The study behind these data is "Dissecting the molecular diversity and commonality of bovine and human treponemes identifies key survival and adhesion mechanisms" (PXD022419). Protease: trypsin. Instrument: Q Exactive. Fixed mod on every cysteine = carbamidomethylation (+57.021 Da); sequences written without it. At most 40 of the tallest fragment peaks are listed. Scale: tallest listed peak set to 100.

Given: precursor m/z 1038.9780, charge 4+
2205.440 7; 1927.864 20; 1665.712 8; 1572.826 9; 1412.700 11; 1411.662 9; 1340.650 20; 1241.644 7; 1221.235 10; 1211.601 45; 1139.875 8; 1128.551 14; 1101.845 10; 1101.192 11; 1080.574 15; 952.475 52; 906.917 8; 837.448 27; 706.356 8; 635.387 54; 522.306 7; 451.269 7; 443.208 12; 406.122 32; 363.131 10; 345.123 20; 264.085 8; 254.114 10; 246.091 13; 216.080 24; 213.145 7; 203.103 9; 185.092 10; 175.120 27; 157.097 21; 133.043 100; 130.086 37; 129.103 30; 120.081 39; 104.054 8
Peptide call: TTCMNMIGCLDRPTSGAIFVDGENTAEMKDSDLAYLR
Assignment confidence: high
Competing matches: none
Monoisotopic mass: 4151.8731 Da; Precursor error: +2.4 ppm; Explained intensity: 69%; Source protein: ABC transporter ATP-binding protein (FUT82_12190, A0A0B7GUL2); Residues: 47-83; Order not fixed by the main ion series: M4-I7, G8-V20, G22-T25, S31-D32, Y35-L36
Peak annotations: 104.05 (Imm-M), 120.08 (Imm-F), 133.04 (Imm-C(cam)), 175.12 (y1), 185.09 (b2-H2O), 203.10 (b2), 246.09 (int MN), 345.12 (b3-H2O), 363.13 (b3), 406.12 (int CMN), 451.27 (y3), 522.31 (y4), 635.39 (y5), 706.36 (y12^2), 837.45 (y7), 906.92 (y16^2), 952.48 (y8), 1080.57 (y9), 1101.19 (y30^3), 1211.60 (y10), 1340.65 (y11), 1927.86 (y17)